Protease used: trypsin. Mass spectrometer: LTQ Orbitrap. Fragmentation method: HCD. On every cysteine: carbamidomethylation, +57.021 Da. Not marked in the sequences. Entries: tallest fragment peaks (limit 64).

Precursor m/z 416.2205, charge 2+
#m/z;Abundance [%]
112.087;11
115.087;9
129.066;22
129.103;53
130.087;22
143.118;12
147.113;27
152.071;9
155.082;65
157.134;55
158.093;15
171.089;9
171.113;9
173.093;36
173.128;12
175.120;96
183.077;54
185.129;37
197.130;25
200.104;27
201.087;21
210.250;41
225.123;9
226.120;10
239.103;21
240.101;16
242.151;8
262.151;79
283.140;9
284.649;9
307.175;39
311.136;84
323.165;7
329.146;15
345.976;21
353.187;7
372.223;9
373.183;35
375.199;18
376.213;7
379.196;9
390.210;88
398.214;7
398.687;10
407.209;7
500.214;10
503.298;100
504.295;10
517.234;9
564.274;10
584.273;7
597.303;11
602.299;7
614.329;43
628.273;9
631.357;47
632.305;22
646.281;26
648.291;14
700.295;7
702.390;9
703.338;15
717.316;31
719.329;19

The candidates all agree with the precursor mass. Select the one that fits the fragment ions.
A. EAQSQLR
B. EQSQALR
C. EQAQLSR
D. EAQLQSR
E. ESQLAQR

Select D (EAQLQSR).

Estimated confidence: secure
Annotated peaks: 175.120 -> y1; 262.151 -> y2; 390.210 -> y3; 503.298 -> y4; 631.357 -> y5; 702.390 -> y6; 201.087 -> b2; 329.146 -> b3; 158.093 -> y1-NH3; 373.183 -> y3-NH3; 614.329 -> y5-NH3; 307.175 -> y5-H2O^2+; 183.077 -> b2-H2O; 311.136 -> b3-H2O; 173.093 -> a2; 200.104 -> int. AQ; 242.151 -> int. QL; 112.087 -> imm. R-NH3